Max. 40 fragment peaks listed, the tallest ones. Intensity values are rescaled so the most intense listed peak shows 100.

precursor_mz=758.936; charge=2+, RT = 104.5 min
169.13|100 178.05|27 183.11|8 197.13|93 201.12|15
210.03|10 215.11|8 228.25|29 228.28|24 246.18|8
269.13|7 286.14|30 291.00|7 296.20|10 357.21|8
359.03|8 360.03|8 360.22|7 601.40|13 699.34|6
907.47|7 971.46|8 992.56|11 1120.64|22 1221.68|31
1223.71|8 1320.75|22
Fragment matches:
m/z 246.18: y2+ +VK
m/z 601.40: y5+ +LLE
m/z 992.56: y8+ +YID
m/z 1120.64: y10+ +GA
m/z 1221.68: y11+ +T
m/z 1320.75: y12+ +V
m/z 197.13: b2+ +PV
m/z 296.20: b3+ +V
m/z 357.21: y3-H2O+
m/z 169.13: a2+
m/z 183.11: internal-VT-H2O
m/z 201.12: internal-VT
Candidate: PVVTGAYIDLLEVK
ID confidence: probable, 90%
PTMs: none
Theoretical neutral mass: 1515.8548 Da
Bond coverage: 6 of 13
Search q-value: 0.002
Stretches of unproven order: P1-V2, G5-A6, Y7-D9, L10-E12, V13-K14

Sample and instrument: In terms of species, the sample is from Temnothorax nylanderi. Digest: trypsin. Peptides were fragmented with HCD and the spectra were recorded on Q Exactive HF.